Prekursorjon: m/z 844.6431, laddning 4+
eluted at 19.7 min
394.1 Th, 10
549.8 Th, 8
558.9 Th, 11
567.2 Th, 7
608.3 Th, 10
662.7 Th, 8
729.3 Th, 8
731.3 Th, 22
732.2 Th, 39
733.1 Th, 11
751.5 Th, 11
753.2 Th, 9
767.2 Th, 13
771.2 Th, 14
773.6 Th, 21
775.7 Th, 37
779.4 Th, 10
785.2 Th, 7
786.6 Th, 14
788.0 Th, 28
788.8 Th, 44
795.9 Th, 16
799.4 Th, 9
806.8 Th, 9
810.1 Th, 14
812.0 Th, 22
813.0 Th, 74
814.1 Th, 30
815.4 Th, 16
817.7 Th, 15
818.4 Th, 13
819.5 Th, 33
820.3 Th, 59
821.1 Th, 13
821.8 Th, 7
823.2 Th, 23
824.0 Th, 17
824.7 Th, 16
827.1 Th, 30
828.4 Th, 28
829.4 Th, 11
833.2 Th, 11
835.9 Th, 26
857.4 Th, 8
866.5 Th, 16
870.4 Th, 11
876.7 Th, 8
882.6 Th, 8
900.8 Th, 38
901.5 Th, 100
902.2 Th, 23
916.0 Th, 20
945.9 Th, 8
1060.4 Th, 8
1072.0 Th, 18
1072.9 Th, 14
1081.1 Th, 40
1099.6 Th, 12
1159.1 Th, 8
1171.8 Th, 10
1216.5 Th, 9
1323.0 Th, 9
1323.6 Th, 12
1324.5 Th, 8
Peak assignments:
m/z 729.3: b5
m/z 732.2: y6
m/z 733.1: y6 iso1
m/z 786.6: b6
m/z 788.8: y15++
m/z 823.2: b15++
m/z 857.4: b7
m/z 866.5: y16++
m/z 900.8: b16++
m/z 916.0: y17++
m/z 1081.1: y20++
m/z 1099.6: b20++ or b10-NH3
m/z 1159.1: y22++
m/z 1171.8: b22++
m/z 1216.5: y23++
m/z 1323.0: b25++
Match: (tmt)-QGNSLGASDGVDNTVRPGDQGSSSQPN(deam)SEER (low) / (tmt)-QGNSLGASDGVDNTVRPGDQGSSSQ(deam)PNSEER (very low) / (tmt)-QGNSLGASDGVDN(deam)TVRPGDQGSSSQPNSEER (very low)
Neutral mass: 3374.543 Da

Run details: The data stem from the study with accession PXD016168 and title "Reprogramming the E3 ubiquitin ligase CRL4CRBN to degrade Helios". Organism: Homo sapiens. Experimental condition: run type: fraction series; strain: Jurkat; material: cells; health: T-cell acute lymphoblastic leukemia cell line; time: 4 hours; tmt channels: vehicle (DMSO) x3, ALV1 1 µM, ALV2 1 µM; fraction: 2. Proteolytic enzyme: trypsin. Measured on Orbitrap Fusion Lumos (CID). Fragment masses are of low resolution, good to about 0.5 m/z.